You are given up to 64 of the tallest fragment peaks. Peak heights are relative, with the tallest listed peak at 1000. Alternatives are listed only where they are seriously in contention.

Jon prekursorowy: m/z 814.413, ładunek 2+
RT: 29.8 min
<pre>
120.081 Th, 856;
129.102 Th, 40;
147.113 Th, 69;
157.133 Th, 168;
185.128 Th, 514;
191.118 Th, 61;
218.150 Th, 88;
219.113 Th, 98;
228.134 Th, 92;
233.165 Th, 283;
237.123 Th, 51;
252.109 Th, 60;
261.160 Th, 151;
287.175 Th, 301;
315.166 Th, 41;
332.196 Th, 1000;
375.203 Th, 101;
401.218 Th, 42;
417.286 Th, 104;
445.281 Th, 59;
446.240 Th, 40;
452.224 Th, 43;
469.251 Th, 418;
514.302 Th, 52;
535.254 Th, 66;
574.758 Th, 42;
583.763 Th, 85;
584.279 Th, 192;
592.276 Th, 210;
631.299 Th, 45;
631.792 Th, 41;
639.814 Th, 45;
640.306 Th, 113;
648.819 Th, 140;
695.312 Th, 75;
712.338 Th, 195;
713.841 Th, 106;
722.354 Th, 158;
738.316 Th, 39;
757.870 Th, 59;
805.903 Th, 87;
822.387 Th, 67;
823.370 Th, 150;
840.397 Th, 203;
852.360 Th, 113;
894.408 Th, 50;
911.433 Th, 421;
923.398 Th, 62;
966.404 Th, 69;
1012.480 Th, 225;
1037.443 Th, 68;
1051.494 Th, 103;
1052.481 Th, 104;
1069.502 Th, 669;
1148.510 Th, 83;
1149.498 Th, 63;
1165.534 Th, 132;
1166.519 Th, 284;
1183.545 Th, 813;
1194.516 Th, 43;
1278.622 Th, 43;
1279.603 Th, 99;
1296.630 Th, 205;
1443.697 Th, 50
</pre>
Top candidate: LAFLNGTAQQDHNAK - 0.99
PTMs: none
Chemical formula: C70H110N22O23
Calculated monoisotopic mass: 1626.8114 Da
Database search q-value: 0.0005
Precursor neutral mass: 1626.811 Da
Order not shown by the fragments: none
Peak labels:
120.081  imm(F)
129.102  y1-H2O
147.113  y1
157.133  a2
185.128  b2
191.118  int(AF-CO)
218.150  y2
219.113  int(AF)
228.134  int(LN)
233.165  int(FL-CO)
252.109  int(HN)
261.160  int(FL)
315.166  y3-NH3
332.196  b3
375.203  int(FLN)
417.286  a4
445.281  b4
446.240  int(AFLN)
452.224  y4-NH3
469.251  y4
535.254  y10 2+
583.763  y11-NH3 2+
584.279  y5
592.276  y11 2+
639.814  b12-H2O 2+
640.306  b12-NH3 2+
648.819  b12 2+
695.312  y6-NH3
712.338  y6
713.841  y13-NH3 2+
722.354  y13 2+
757.870  y14 2+
805.903  p-NH3 2+
822.387  y7-H2O
823.370  y7-NH3
840.397  y7
894.408  y8-NH3
911.433  y8
1012.480  y9
1051.494  y10-H2O
1052.481  y10-NH3
1069.502  y10
1165.534  y11-H2O
1166.519  y11-NH3
1183.545  y11
1278.622  b12-H2O
1279.603  b12-NH3
1296.630  b12
1443.697  y13

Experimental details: enzyme=trypsin. Note that the instrument was Orbitrap Fusion.